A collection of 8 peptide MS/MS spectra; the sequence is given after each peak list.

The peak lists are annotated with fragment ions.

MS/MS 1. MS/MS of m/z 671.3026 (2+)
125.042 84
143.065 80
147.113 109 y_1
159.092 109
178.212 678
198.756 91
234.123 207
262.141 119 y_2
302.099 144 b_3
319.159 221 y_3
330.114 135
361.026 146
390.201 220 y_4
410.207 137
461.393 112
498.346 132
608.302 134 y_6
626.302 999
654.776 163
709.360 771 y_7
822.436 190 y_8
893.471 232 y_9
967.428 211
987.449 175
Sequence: GDEM(+15.99)ALTFAAGN(+0.98)K
ID confidence: 0.99
Other possibilities: none
Theoretical neutral mass: 1340.5918 Da
Precursor neutral mass: 1340.591 Da

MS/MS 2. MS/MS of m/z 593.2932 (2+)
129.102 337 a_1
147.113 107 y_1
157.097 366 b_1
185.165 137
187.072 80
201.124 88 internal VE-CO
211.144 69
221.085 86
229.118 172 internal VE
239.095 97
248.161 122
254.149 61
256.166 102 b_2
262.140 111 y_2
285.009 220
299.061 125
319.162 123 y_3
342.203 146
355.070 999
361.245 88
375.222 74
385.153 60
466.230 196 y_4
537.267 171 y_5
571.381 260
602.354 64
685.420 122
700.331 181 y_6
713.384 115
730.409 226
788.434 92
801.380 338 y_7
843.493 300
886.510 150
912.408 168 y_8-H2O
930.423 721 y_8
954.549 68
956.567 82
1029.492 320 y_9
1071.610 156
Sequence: (+43.01)-LVETYAFGDK
ID confidence: 0.85
Other possibilities: none
Theoretical neutral mass: 1184.5714 Da
Precursor neutral mass: 1184.572 Da

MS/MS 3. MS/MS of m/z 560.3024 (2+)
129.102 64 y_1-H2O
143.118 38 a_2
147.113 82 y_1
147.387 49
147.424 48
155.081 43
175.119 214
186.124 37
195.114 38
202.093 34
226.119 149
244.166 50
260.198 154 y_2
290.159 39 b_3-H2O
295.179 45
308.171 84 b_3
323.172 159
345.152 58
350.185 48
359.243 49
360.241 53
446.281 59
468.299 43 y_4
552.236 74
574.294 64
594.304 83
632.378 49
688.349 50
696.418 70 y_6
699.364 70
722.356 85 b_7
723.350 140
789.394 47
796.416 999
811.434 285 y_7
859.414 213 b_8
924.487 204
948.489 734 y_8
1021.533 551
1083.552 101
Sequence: GLHDDIAHLK isolated at M+1
ID confidence: 0.99
Other possibilities: none
Theoretical neutral mass: 1117.5880 Da
Precursor neutral mass: 1118.590 Da (M+1 peak)

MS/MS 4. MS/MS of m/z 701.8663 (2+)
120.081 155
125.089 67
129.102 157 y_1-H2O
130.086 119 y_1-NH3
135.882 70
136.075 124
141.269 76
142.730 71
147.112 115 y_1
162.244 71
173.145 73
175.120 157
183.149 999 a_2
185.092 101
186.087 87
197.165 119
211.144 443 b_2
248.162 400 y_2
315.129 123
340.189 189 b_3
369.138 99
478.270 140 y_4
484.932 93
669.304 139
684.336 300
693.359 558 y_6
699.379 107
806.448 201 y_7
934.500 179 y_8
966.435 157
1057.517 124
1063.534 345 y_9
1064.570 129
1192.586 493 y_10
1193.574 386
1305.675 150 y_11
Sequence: PLEEQLSQMVTK
ID confidence: 0.99
Other possibilities: none
Theoretical neutral mass: 1401.7174 Da
Precursor neutral mass: 1401.718 Da

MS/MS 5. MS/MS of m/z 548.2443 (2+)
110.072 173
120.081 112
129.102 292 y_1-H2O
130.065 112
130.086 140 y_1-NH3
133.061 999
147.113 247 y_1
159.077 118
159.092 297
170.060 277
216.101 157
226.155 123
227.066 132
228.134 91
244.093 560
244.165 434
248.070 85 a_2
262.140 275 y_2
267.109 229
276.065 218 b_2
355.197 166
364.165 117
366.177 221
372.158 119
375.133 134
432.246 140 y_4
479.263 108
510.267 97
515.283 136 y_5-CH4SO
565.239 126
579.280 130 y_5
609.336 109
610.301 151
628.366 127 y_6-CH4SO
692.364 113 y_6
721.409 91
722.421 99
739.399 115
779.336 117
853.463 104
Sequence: DC(+57.02)QIM(+15.99)AVDK
ID confidence: 0.99
Other possibilities: none
Theoretical neutral mass: 1094.4736 Da
Precursor neutral mass: 1094.474 Da

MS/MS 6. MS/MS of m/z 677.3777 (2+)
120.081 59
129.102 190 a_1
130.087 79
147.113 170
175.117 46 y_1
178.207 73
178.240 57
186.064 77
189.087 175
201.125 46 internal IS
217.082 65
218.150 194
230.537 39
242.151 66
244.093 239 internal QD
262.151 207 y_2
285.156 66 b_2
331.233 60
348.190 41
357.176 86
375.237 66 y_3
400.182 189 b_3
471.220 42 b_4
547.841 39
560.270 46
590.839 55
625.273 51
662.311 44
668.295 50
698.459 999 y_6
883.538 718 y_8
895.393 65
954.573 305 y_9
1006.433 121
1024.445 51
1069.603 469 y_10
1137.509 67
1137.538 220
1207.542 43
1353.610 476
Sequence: (+43.01)-IQDAGQPLLISR
ID confidence: 0.90
Other possibilities: none
Theoretical neutral mass: 1352.7412 Da
Precursor neutral mass: 1352.741 Da

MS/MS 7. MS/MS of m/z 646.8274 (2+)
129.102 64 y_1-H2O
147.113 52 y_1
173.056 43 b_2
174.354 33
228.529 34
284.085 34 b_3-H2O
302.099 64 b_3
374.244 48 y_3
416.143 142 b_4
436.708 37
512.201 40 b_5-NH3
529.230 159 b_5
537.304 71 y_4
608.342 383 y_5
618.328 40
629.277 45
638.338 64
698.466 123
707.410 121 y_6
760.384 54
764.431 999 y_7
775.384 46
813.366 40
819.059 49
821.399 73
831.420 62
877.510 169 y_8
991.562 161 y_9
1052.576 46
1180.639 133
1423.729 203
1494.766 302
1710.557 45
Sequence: N(+0.98)GENLGVAYNIK
ID confidence: 0.98
Other possibilities: none
Theoretical neutral mass: 1291.6408 Da
Precursor neutral mass: 1291.640 Da

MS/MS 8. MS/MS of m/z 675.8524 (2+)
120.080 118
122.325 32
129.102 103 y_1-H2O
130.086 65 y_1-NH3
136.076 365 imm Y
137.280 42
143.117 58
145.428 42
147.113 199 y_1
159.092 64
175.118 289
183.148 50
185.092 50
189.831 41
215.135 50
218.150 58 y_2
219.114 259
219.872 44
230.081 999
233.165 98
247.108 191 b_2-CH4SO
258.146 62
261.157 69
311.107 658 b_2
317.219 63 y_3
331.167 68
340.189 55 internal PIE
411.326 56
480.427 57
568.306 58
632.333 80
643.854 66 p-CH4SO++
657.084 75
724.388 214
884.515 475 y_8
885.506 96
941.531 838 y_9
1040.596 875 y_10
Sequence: YM(+15.99)VGPIEEVVAK
ID confidence: 0.99
Other possibilities: none
Theoretical neutral mass: 1349.6901 Da
Precursor neutral mass: 1349.690 Da
Cleavage: one end was not made by the enzyme

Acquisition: Species listed for the study: Spodoptera frugiperda and Trichoplusia ni. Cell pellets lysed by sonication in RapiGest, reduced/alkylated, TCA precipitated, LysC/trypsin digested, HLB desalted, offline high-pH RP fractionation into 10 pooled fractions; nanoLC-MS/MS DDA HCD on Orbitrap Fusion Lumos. Protein cleavage by trypsin. Fragments with a clear isotope pattern were recalculated as singly charged ions.